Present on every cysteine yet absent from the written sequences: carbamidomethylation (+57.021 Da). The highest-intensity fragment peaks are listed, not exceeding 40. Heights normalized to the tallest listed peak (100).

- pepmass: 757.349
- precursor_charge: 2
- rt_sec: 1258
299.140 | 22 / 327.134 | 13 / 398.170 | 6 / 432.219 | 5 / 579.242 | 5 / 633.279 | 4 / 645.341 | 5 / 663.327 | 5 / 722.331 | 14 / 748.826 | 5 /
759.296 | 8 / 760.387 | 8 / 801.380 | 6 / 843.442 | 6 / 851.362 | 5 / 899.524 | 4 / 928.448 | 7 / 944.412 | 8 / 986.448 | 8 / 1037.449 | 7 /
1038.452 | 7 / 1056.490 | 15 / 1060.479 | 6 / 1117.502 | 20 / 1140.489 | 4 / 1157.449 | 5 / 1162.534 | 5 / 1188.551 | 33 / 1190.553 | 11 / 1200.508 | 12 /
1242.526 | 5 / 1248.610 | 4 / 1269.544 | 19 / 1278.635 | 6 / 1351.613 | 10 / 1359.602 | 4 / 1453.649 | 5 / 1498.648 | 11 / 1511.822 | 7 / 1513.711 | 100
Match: GKQYWEYQFQH (confidence 80%)
Precursor neutral mass: 1512.683 Da
Interpreted peaks: 722.331 is y5, 1200.508 is y8, 1038.452 is y7 M+1, 1037.449 is y7, 748.826 is precursor-NH3++, 851.362 is y6, 663.327 is b5

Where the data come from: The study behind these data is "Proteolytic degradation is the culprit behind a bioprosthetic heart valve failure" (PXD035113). Taxonomy: Homo sapiens. enzyme=trypsin. These spectra were measured on maXis.